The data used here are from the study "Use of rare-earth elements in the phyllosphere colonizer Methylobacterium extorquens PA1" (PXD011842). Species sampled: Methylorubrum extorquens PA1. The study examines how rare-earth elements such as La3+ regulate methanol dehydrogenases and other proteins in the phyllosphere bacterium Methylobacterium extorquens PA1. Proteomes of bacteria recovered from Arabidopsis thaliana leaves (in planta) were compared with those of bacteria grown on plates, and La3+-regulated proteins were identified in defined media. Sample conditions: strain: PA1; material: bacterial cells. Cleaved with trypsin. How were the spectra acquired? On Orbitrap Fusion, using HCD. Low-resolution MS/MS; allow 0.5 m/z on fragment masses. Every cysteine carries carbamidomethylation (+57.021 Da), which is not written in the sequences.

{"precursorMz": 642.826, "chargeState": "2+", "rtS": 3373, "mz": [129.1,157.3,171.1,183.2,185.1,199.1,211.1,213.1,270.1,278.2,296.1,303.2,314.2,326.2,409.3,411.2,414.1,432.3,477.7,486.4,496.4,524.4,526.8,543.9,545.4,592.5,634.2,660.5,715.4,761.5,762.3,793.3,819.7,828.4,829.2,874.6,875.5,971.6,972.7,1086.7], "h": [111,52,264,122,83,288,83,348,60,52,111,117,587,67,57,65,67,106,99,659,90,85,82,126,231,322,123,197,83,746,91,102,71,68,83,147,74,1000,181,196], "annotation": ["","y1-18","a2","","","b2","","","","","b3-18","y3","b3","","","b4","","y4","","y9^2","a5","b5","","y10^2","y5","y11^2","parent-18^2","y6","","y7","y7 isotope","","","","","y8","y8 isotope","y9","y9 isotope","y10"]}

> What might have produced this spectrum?
TPDPITDIEGAR
Probability correct: 0.99

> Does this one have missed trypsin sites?
Zero missed sites.

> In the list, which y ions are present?
y3, y4, y5, y6, y7, y8, y9, y10 and y11.